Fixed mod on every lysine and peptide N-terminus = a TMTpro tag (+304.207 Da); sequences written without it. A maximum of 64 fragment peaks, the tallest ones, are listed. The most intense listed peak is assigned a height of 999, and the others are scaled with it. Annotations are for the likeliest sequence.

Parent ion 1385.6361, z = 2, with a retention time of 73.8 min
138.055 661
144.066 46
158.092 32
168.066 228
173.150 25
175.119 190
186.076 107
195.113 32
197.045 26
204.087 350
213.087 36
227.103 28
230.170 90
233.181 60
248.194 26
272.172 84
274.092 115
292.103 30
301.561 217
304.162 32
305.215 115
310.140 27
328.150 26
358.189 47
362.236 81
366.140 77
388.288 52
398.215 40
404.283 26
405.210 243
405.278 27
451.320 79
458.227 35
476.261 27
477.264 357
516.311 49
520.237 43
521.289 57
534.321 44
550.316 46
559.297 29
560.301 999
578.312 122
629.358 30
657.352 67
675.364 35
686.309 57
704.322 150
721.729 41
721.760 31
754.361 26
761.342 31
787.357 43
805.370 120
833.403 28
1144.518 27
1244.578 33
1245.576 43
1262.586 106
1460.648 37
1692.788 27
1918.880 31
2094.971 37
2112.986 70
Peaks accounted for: 175.119 -> y1 +R | 304.162 -> y2 +E | 405.210 -> y3 +T | 520.237 -> y4 +D | 704.322 -> y6 +PS | 805.370 -> y7 +T | 1262.586 -> y11 | 1692.788 -> y15 | 1918.880 -> y17 +PE | 2112.986 -> y19 +PP | 362.236 -> b1 +G | 477.264 -> b2 +D | 158.092 -> y1-NH3 | 686.309 -> y6-H2O | 787.357 -> y7-H2O | 1144.518 -> y10-NH3 | 1244.578 -> y11-H2O | 1460.648 -> y13-H2O | 2094.971 -> y19-H2O | 560.301 -> b3-H3PO4 | 657.352 -> b4-H3PO4 | 195.113 -> int(PP) | 227.103 -> int(PE) | 310.140 -> int(PET-H2O) | 328.150 -> int(PET) | 458.227 -> int(TNLE) | 305.215 -> whole tag | 1245.576 -> y11-H2O 13C
Suggested sequence: GDT[Phospho]PPPETITDTNLETPSDTER
Estimated confidence: medium
Runners-up: GDTPPPET[Phospho]ITDTNLETPSDTER [very low]; GDTPPPETIT[Phospho]DTNLETPSDTER [very low]
Positional isomers that this scan does not fully resolve.
Protein match: Capping protein inhibiting regulator of actin like (Cracdl, E9Q3M9)
Residues: 658-679
Taxon: Mus musculus
Neutral mass: 2769.258 Da

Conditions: Source species: Mus musculus. Brain proteome and phosphoproteome of APP knock-in (NL-G-F) mice were profiled with TMT labelling and compared with wild type controls to understand molecular changes in amyloid pathology. The sample: material: brain. Enzymatic digestion was performed using trypsin. Instrument used: Q Exactive HF. Fragmentation used: HCD.